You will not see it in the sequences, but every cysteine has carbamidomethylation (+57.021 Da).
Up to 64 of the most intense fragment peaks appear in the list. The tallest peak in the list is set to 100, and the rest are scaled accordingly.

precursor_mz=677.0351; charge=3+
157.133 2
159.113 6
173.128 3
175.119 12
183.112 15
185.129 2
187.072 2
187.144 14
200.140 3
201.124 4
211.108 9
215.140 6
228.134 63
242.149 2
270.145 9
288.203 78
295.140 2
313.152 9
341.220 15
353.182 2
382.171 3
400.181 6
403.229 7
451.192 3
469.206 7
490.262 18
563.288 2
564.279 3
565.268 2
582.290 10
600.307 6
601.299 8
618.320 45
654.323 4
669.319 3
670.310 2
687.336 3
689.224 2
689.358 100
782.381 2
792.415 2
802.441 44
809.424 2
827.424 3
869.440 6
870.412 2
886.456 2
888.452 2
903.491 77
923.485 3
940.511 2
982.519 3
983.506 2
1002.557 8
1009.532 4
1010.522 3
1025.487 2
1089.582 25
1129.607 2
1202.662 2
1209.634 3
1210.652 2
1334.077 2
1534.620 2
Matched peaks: y1 +R 175.12 | y2 +L 288.20 | y3 +D 403.23 | y4 +S 490.26 | y5 +Q 618.32 | y6 +A 689.36 | y7 +L 802.44 | y8 +T 903.49 | y9 +V 1002.56 | y10 +S 1089.58 | y11 +L 1202.66 | b2 +LN 228.13 | b3 +L 341.22 | b8 827.42 | b9 +L 940.51 | y5-H2O 600.31 | y5-NH3 601.30 | y8-NH3 886.46 | b2-NH3 211.11 | b9-NH3 923.49 | b10-H2O 1009.53 | b10-NH3 1010.52 | a2 200.14 | int. LA-CO 157.13 | int. SL-CO 173.13 | int. SL-H2O 183.11 | int. LA 185.13 | int. TL-CO 187.14 | int. SL 201.12 | int. TL 215.14 | int. PTN-H2O 295.14 | int. PTN 313.15 | int. PTNS 400.18
Ranked matches:
1. LNLPTNSSLSVTLAQSDLR (confidence 99%)
PTMs: none; Molecular formula: C86H149N25O31; Calculated monoisotopic mass: 2028.0851 Da; Error: -0.8 ppm; Share of listed intensity explained: 86%; Backbone bonds with an ion: 13 of 18; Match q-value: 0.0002; Measured neutral mass: 2028.083 Da

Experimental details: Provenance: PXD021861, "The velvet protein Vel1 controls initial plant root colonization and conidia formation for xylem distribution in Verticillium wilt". The sample originates from Verticillium dahliae JR2. Sample conditions: strain: JR2; material: mycelium; medium: potato dextrose medium; time: 72 h growth; extract: GFP-Trap affinity pull-down. Proteins were proteolysed with trypsin. The mass spectrometer was Q Exactive HF. Fragment peaks have been charge-reduced to 1+ wherever their charge could be determined.